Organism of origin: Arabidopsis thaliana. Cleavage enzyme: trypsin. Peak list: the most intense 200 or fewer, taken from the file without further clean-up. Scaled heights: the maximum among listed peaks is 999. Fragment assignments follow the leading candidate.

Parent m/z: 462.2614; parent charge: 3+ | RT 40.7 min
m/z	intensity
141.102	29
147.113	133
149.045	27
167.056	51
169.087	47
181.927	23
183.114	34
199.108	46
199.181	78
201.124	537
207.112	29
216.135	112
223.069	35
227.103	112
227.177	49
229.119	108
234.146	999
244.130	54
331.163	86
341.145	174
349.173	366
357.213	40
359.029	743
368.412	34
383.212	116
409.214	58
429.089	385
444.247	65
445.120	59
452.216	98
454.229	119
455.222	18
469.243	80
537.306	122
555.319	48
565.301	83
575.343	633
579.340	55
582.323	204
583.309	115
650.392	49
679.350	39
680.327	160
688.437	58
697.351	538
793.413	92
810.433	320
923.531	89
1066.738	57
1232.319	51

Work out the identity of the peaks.
147.11: y1; 234.15: y2; 349.17: y3; 575.34: y5; 229.12: b2; 357.21: b3; 583.31: b5; 697.35: b6; 810.43: b7; 923.53: b8; 216.14: y2-H2O; 331.16: y3-H2O; 444.25: y4-H2O; 565.30: b5-H2O; 679.35: b6-H2O; 680.33: b6-NH3; 793.41: b7-NH3; 201.12: a2; 555.32: a5; 199.11: internal PE-CO; 199.18: internal LL-CO; 227.10: internal PE; 227.18: internal LL; 341.15: internal PEN; 454.23: internal PENL; 469.24: internal KPEN

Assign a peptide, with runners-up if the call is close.
DLKPENLLLDSK (confidence 99%)

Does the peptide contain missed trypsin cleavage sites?
Count: 0.